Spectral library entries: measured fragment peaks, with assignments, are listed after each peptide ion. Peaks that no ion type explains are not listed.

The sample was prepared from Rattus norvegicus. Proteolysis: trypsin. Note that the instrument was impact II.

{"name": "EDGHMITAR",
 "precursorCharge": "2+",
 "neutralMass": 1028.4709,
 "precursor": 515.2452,
 "peak_list": {"175.120": [23, "y1"],"347.203": [55, "y3"],"460.287": [26, "y4"],"506.737": [40, "p-NH3(2+)"],"591.330": [100, "y5"],"665.270": [26, "b6-H2O"],"785.420": [23, "y7"],"900.444": [10, "y8"]}}
Reliability: very likely